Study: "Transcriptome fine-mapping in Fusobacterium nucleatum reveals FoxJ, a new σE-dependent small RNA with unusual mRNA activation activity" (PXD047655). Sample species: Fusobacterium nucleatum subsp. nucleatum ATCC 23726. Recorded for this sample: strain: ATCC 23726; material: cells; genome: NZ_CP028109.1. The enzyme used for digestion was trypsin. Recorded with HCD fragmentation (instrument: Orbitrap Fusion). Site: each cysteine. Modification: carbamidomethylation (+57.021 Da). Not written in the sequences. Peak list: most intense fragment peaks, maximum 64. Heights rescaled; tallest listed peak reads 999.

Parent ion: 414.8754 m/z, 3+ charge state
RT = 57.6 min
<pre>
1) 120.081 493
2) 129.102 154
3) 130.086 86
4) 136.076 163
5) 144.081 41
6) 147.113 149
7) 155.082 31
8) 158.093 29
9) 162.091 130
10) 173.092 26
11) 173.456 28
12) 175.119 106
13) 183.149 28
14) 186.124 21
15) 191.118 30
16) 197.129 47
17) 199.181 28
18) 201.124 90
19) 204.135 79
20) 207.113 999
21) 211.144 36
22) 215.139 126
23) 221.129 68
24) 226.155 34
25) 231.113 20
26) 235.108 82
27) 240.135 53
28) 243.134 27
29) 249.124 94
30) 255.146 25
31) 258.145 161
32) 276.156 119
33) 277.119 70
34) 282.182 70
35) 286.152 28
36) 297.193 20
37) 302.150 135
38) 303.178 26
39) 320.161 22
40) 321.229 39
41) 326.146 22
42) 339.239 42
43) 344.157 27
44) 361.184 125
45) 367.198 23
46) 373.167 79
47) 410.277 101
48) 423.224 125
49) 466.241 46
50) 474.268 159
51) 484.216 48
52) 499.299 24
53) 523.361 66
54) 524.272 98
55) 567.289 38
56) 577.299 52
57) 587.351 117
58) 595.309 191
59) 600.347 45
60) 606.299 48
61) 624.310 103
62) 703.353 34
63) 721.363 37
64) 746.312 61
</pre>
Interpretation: QSERFDLYGK (0.90)
Modifications: none
Theoretical neutral mass: 1241.6041 Da
Backbone bonds with an ion: 4 of 9
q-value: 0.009
From protein: Glutamate--tRNA ligase (gltX, Q8RDZ8)
Organism: Fusobacterium nucleatum
Ions assigned: imm. F 120.081; y1-H2O 129.102; y1-NH3 130.086; imm. Y 136.076; y1 147.113; y2-H2O 186.124; y2 204.135; y3 367.198; b6-H2O^2+ 373.167; b4-NH3 484.216; y5-H2O 577.299; y5 595.309; b6-NH3 746.312